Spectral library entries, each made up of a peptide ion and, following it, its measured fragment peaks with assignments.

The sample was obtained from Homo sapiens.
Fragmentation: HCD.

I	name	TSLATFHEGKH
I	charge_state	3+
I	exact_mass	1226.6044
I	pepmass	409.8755
| m/z | rel. int. | Annotation |
| --- | --- | --- |
| 110.06 | 3 |  |
| 110.07 | 75 | imm. H |
| 116.07 | 19 |  |
| 120.08 | 11 | imm. F |
| 129.10 | 21 |  |
| 130.09 | 8 |  |
| 143.08 | 12 |  |
| 145.06 | 3 |  |
| 145.10 | 2 | int(AT-CO) |
| 147.11 | 8 |  |
| 156.08 | 100 | y_1 |
| 157.13 | 9 | int(LA-CO) |
| 161.09 | 46 | a_2 |
| 171.08 | 2 | b_2-H2O |
| 173.09 | 5 | int(AT) |
| 173.11 | 2 |  |
| 173.13 | 35 | int(SL-CO) |
| 183.11 | 2 | int(SL-H2O) |
| 185.13 | 9 | int(LA) |
| 189.09 | 21 | b_2 |
| 201.12 | 14 | int(SL) |
| 212.14 | 2 |  |
| 221.13 | 7 |  |
| 231.12 | 6 |  |
| 236.14 | 2 |  |
| 237.12 | 2 |  |
| 249.10 | 2 | int(HE-H2O) |
| 253.09 | 2 |  |
| 262.14 | 5 |  |
| 264.14 | 2 |  |
| 267.11 | 14 | int(HE) |
| 268.17 | 3 |  |
| 269.63 | 2 |  |
| 271.10 | 2 |  |
| 284.16 | 6 | b_3-H2O |
| 285.13 | 10 | int(FH) |
| 286.14 | 3 |  |
| 286.17 | 4 |  |
| 295.01 | 15 |  |
| 302.15 | 2 |  |
| 304.15 | 8 | y_5++ |
| 305.99 | 11 |  |
| 306.12 | 3 |  |
| 315.17 | 3 | int(EGK) |
| 327.14 | 6 |  |
| 336.15 | 3 |  |
| 337.02 | 2 |  |
| 341.19 | 8 | y_3 |
| 373.20 | 8 |  |
| 377.69 | 9 | y_6++ |
| 382.19 | 3 |  |
| 386.18 | 6 | int(TFH) |
| 389.20 | 6 |  |
| 391.19 | 9 |  |
| 396.17 | 2 | int(FHE-H2O) |
| 399.20 | 2 |  |
| 400.20 | 32 |  |
| 401.20 | 12 |  |
| 414.18 | 3 | int(FHE) |
| 419.20 | 2 | y_7-H2O++ |
| 428.21 | 15 | y_7++ |
| 429.22 | 7 |  |
| 434.22 | 3 |  |
| 445.72 | 2 |  |
| 452.22 | 20 | y_4-H2O |
| 454.72 | 5 | y_8-H2O++ |
| 457.22 | 5 | int(ATFH) |
| 463.73 | 32 | y_8++ |
| 470.24 | 13 | y_4 |
| 502.27 | 2 |  |
| 503.26 | 2 |  |
| 510.25 | 2 |  |
| 511.26 | 5 | y_9-H2O++ |
| 512.28 | 2 |  |
| 515.22 | 2 | int(TFHE) |
| 520.27 | 19 | y_9++ |
| 538.26 | 2 |  |
| 539.26 | 2 |  |
| 542.31 | 3 |  |
| 563.79 | 9 | y_10++ |
| 570.30 | 2 |  |
| 572.25 | 3 |  |
| 586.26 | 7 |  |
| 599.30 | 8 |  |
| 607.29 | 22 | y_5 |
| 643.29 | 3 |  |
| 653.28 | 6 |  |
| 657.34 | 2 |  |
| 671.29 | 2 |  |
| 699.35 | 6 |  |
| 700.34 | 9 |  |
| 704.31 | 8 |  |
| 754.37 | 12 | y_6 |
| 771.38 | 11 |  |
| 786.39 | 2 |  |
| 835.09 | 2 |  |
| 855.41 | 12 | y_7 |
| 884.46 | 3 |  |
| 926.45 | 11 | y_8 |
| 971.49 | 2 |  |
Confidence in the match: 99%

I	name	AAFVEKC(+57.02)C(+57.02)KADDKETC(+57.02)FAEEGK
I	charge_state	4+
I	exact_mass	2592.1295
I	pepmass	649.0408
| m/z | rel. int. | Annotation |
| --- | --- | --- |
| 110.07 | 16 |  |
| 115.09 | 41 | a_2 |
| 116.07 | 15 |  |
| 120.08 | 100 | imm. F |
| 126.05 | 2 |  |
| 127.09 | 2 |  |
| 129.10 | 53 | y_1-H2O |
| 130.09 | 12 | y_1-NH3 |
| 133.04 | 4 | imm. C(cam) |
| 136.07 | 4 |  |
| 138.05 | 3 |  |
| 141.02 | 2 |  |
| 143.08 | 22 | b_2 |
| 147.11 | 5 | y_1 |
| 152.07 | 3 |  |
| 155.08 | 3 |  |
| 156.08 | 13 |  |
| 169.10 | 3 |  |
| 171.08 | 5 |  |
| 173.09 | 14 |  |
| 179.05 | 5 |  |
| 181.10 | 2 |  |
| 186.12 | 4 | y_2-H2O |
| 187.11 | 2 | y_2-NH3 |
| 189.03 | 2 |  |
| 191.12 | 10 | int(AF-CO) |
| 199.07 | 2 |  |
| 199.11 | 5 |  |
| 201.12 | 4 | int(VE-CO) |
| 204.13 | 26 | y_2 |
| 215.14 | 2 |  |
| 217.08 | 3 |  |
| 219.11 | 4 | int(AF) |
| 219.15 | 34 | int(FV-CO) |
| 225.76 | 3 |  |
| 226.12 | 11 |  |
| 229.12 | 4 | int(VE) |
| 230.11 | 9 |  |
| 240.02 | 2 |  |
| 240.13 | 5 |  |
| 244.13 | 3 | int(DK) |
| 245.07 | 2 |  |
| 245.13 | 5 |  |
| 247.14 | 6 | int(FV) |
| 262.08 | 3 | int(TC(+57.02)) |
| 263.44 | 2 |  |
| 290.15 | 13 | b_3 |
| 315.17 | 5 | y_3-H2O |
| 333.18 | 13 | y_3 |
| 361.22 | 2 |  |
| 410.40 | 2 |  |
| 438.59 | 2 |  |
| 462.22 | 3 | y_4 |
| 513.20 | 3 |  |
| 533.25 | 10 | y_5 |
| 534.24 | 2 |  |
| 570.25 | 3 |  |
| 577.25 | 3 | int(KC(+57.02)C(+57.02)K) |
| 585.27 | 3 | b_15+++ |
| 591.28 | 4 |  |
| 597.69 | 3 |  |
| 599.77 | 4 | y_10++ |
| 610.26 | 3 |  |
| 613.52 | 17 | y_20++++ |
| 613.77 | 28 | y_20++++ isotope |
| 627.27 | 4 |  |
| 628.29 | 3 |  |
| 631.27 | 3 |  |
| 631.53 | 3 |  |
| 631.77 | 3 |  |
| 640.82 | 3 |  |
| 657.29 | 6 | y_11++ |
| 674.29 | 3 |  |
| 680.32 | 6 | y_6 |
| 682.30 | 4 |  |
| 691.32 | 3 |  |
| 692.96 | 3 |  |
| 708.88 | 5 |  |
| 714.80 | 5 | y_12++ |
| 718.86 | 3 |  |
| 729.64 | 10 |  |
| 735.64 | 20 | y_18+++ |
| 750.33 | 3 |  |
| 750.82 | 5 |  |
| 768.67 | 20 | y_19+++ |
| 805.36 | 3 | y_14-H2O++ |
| 811.68 | 5 |  |
| 812.03 | 5 |  |
| 817.69 | 14 | y_20+++ |
| 829.92 | 2 |  |
| 840.36 | 9 | y_7 |
| 841.71 | 10 |  |
| 842.39 | 3 |  |
| 941.40 | 13 | y_8 |
| 974.40 | 5 | y_16++ |
| 1038.44 | 4 | y_17++ |
| 1039.43 | 3 |  |
| 1070.43 | 6 | y_9 |
| 1102.95 | 4 | y_18++ |
| 1749.24 | 3 |  |
Confidence in the match: 99%

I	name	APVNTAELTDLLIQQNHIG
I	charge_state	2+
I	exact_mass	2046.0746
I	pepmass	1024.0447
| m/z | rel. int. | Annotation |
| --- | --- | --- |
| 110.07 | 26 | imm. H |
| 141.10 | 50 | a_2 |
| 169.10 | 87 | b_2 |
| 169.13 | 61 | int(PV-CO) |
| 197.13 | 46 | int(PV) |
| 201.12 | 20 |  |
| 216.10 | 35 | int(NT) |
| 250.16 | 28 | b_3-H2O |
| 251.15 | 15 | int(HI) |
| 252.11 | 19 | int(NH) |
| 254.15 | 14 |  |
| 258.14 | 58 |  |
| 268.17 | 38 | b_3 |
| 269.19 | 15 |  |
| 287.14 | 16 | int(NTA) |
| 311.17 | 85 | int(PVN) |
| 325.19 | 31 |  |
| 326.18 | 39 | y_3 |
| 337.19 | 15 |  |
| 343.23 | 40 |  |
| 353.22 | 48 |  |
| 365.19 | 23 | b_4-NH3 |
| 371.23 | 92 |  |
| 376.22 | 14 |  |
| 382.21 | 51 | b_4 |
| 394.21 | 28 |  |
| 412.22 | 34 | int(PVNT) |
| 416.18 | 17 | int(NTAE) |
| 424.26 | 32 |  |
| 440.22 | 29 | y_4 |
| 455.26 | 24 | a_5 |
| 456.32 | 39 |  |
| 465.25 | 41 | b_5-H2O |
| 466.23 | 24 | b_5-NH3 |
| 483.26 | 53 | b_5 |
| 484.32 | 14 |  |
| 490.27 | 32 |  |
| 491.20 | 15 |  |
| 491.27 | 14 |  |
| 508.23 | 13 | int(QQNH) |
| 519.26 | 16 |  |
| 536.28 | 29 | b_6-H2O |
| 537.27 | 15 | b_6-NH3 |
| 537.34 | 14 |  |
| 550.27 | 21 |  |
| 551.26 | 22 | y_5-NH3 |
| 554.29 | 39 | b_6 |
| 568.28 | 37 | y_5 |
| 593.32 | 14 |  |
| 604.28 | 16 |  |
| 605.29 | 36 |  |
| 612.30 | 35 | int(PVNTAE) |
| 621.31 | 30 |  |
| 665.33 | 25 | b_7-H2O |
| 666.31 | 26 | b_7-NH3 |
| 676.32 | 16 |  |
| 678.33 | 44 |  |
| 679.32 | 66 | y_6-NH3 |
| 683.34 | 57 | b_7 |
| 696.34 | 82 | y_6 |
| 725.38 | 16 |  |
| 734.39 | 29 |  |
| 778.41 | 15 | b_8-H2O |
| 779.40 | 23 | b_8-NH3 |
| 782.35 | 53 |  |
| 796.42 | 28 | b_8 |
| 809.43 | 83 | y_7 |
| 847.48 | 21 |  |
| 913.32 | 15 |  |
| 922.51 | 57 | y_8 |
| 929.98 | 17 | b_17++ |
| 930.50 | 18 |  |
| 978.52 | 14 |  |
| 986.53 | 15 | b_18++ |
| 1012.50 | 43 | b_10 |
| 1015.54 | 29 | precursor-NH3++ |
| 1016.03 | 21 |  |
| 1027.37 | 39 |  |
| 1035.60 | 53 | y_9 |
| 1063.55 | 20 |  |
| 1107.58 | 15 | b_11-H2O |
| 1108.57 | 15 |  |
| 1125.58 | 28 | b_11 |
| 1140.45 | 41 |  |
| 1150.62 | 60 | y_10 |
| 1176.63 | 27 |  |
| 1238.66 | 20 | b_12 |
| 1239.53 | 14 |  |
| 1251.67 | 100 | y_11 |
| 1364.75 | 64 | y_12 |
| 1367.58 | 47 |  |
| 1476.77 | 18 | y_13-NH3 |
| 1493.79 | 60 | y_13 |
| 1546.71 | 14 |  |
| 1563.70 | 97 |  |
| 1564.73 | 74 |  |
| 1565.84 | 34 |  |
| 1665.88 | 21 | y_15 |
| 1779.91 | 20 | y_16 |
| 1780.95 | 24 |  |
Confidence in the match: 99%

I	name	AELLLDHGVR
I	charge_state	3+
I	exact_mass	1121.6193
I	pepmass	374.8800
| m/z | rel. int. | Annotation |
| --- | --- | --- |
| 110.06 | 2 |  |
| 110.07 | 11 | imm. H |
| 115.09 | 9 |  |
| 120.07 | 2 |  |
| 120.08 | 31 |  |
| 128.07 | 2 |  |
| 128.08 | 2 |  |
| 129.07 | 2 |  |
| 129.10 | 6 |  |
| 133.09 | 6 |  |
| 136.08 | 2 |  |
| 138.05 | 5 |  |
| 140.11 | 2 |  |
| 143.08 | 9 |  |
| 147.11 | 5 |  |
| 155.08 | 30 |  |
| 173.09 | 97 | a_2 |
| 175.12 | 21 | y_1 |
| 187.11 | 5 |  |
| 187.14 | 7 |  |
| 197.13 | 8 |  |
| 199.18 | 71 | int(LL-CO) |
| 199.20 | 2 |  |
| 201.09 | 64 | b_2 |
| 201.12 | 5 | int(LD-CO) |
| 213.99 | 5 |  |
| 215.14 | 21 | int(EL-CO) |
| 225.12 | 2 | int(EL-H2O) |
| 226.15 | 2 |  |
| 227.17 | 41 | int(LL) |
| 228.13 | 2 |  |
| 229.12 | 2 | int(LD) |
| 232.14 | 6 |  |
| 234.62 | 2 |  |
| 234.64 | 28 | y_4++ |
| 235.12 | 2 |  |
| 243.13 | 17 | int(EL) |
| 244.16 | 18 |  |
| 253.09 | 2 | int(DH) |
| 257.98 | 7 |  |
| 270.03 | 2 |  |
| 270.98 | 2 |  |
| 271.04 | 2 |  |
| 271.98 | 2 |  |
| 273.03 | 2 |  |
| 274.01 | 2 |  |
| 274.18 | 5 | y_2 |
| 274.63 | 5 |  |
| 281.01 | 2 |  |
| 282.98 | 8 |  |
| 283.02 | 3 |  |
| 283.14 | 6 | y_5-H2O++ |
| 284.01 | 34 |  |
| 285.01 | 5 |  |
| 286.01 | 17 |  |
| 287.01 | 31 |  |
| 288.01 | 35 |  |
| 289.00 | 13 |  |
| 292.15 | 31 | y_5++ |
| 306.02 | 2 |  |
| 313.02 | 27 |  |
| 314.17 | 5 | b_3 |
| 324.62 | 2 |  |
| 327.20 | 18 |  |
| 331.21 | 46 | y_3 |
| 338.21 | 3 |  |
| 339.69 | 10 | y_6-H2O++ |
| 342.20 | 2 | int(LLD) |
| 348.69 | 53 | y_6++ |
| 356.07 | 33 |  |
| 357.03 | 2 |  |
| 357.07 | 32 |  |
| 358.07 | 100 |  |
| 359.07 | 48 |  |
| 363.20 | 2 |  |
| 366.18 | 3 | int(LDH) |
| 377.08 | 2 |  |
| 381.22 | 8 |  |
| 396.23 | 3 | y_7-H2O++ |
| 405.23 | 64 | y_7++ |
| 430.23 | 2 |  |
| 451.25 | 2 | y_4-NH3 |
| 452.77 | 5 | y_8-H2O++ |
| 461.78 | 41 | y_8++ |
| 468.27 | 100 | y_4 |
| 480.29 | 9 |  |
| 508.28 | 2 |  |
| 517.29 | 14 | y_9-H2O++ |
| 517.79 | 14 | y_9-H2O++ isotope |
| 522.26 | 2 |  |
| 526.30 | 3 | y_9++ |
| 565.28 | 2 | y_5-H2O |
| 583.29 | 70 | y_5 |
| 593.37 | 5 |  |
| 636.35 | 2 |  |
| 678.36 | 2 | y_6-H2O |
| 679.36 | 5 | y_6-NH3 |
| 696.38 | 90 | y_6 |
| 707.42 | 12 |  |
| 809.46 | 23 | y_7 |
Confidence in the match: 99%